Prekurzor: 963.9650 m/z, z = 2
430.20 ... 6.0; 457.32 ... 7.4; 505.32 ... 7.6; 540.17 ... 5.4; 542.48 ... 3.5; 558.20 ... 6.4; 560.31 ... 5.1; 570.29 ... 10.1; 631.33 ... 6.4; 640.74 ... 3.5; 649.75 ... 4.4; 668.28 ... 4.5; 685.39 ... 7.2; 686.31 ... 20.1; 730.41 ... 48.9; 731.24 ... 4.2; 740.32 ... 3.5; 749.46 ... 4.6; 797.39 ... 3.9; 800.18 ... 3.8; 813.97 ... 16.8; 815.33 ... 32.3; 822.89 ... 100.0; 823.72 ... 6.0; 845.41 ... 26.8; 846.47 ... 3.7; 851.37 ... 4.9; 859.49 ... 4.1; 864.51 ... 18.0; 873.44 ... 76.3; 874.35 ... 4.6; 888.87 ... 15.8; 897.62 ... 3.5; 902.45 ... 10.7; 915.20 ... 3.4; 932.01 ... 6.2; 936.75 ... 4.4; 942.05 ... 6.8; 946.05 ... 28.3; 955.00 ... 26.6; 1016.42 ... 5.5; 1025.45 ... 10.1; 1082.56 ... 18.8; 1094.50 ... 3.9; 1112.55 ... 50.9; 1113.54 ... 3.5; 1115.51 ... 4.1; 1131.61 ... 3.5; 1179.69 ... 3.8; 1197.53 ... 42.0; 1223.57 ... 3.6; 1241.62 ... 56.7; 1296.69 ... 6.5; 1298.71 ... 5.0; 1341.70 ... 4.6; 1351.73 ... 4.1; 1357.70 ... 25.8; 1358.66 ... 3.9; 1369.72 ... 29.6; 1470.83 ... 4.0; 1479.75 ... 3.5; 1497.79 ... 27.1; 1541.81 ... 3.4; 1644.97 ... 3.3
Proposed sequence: [+229.1629]-TNDAVDGPIEGAQFTY - confident
Mods: a TMT 6/10/11-plex tag on the N-terminus; Formula: C82[13C]4H128N19[15N]O30; Monoisotopic mass: 1925.9210 Da; Precursor error: -2.9 ppm; Share of listed intensity explained: 54%; Bond coverage: 10 of 15; Observed mass: 1925.915 Da; Residues whose order the peaks leave open: T1-D3, P8-I9, F14-Y16
Peaks accounted for: {"y3": 430.20, "y4": 558.20, "y6": 686.31, "y7": 815.33, "y9": 1025.45, "y10": 1082.56, "y11": 1197.53, "y12": 1296.69, "b3": 560.31, "b4": 631.33, "b5": 730.41, "b6": 845.41, "b7": 902.45, "b9": 1112.55, "b10": 1241.62, "b11": 1298.71, "b12": 1369.72, "b13": 1497.79, "y4-H2O": 540.17, "y6-H2O": 668.28, "y7-H2O": 797.39, "b9-H2O": 1094.50, "b10-H2O": 1223.57, "b12-H2O": 1351.73, "b13-H2O": 1479.75, "a12": 1341.70, "prec-H2O^2": 955.00, "b5 M+1": 731.24, "b6 M+1": 846.47, "b9 M+1": 1113.54}

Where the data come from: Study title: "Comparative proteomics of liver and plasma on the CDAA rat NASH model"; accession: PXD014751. Sample species: Rattus norvegicus. Recorded for this sample: strain: Han Wistar (RjHan:WI); time: 12 weeks on diet; diet: CDAA and CSAA animals mixed in one TMT plex. Protease: trypsin. Data were collected with CID fragmentation on Orbitrap Fusion Lumos. Low-resolution MS/MS; allow 0.5 m/z on fragment masses.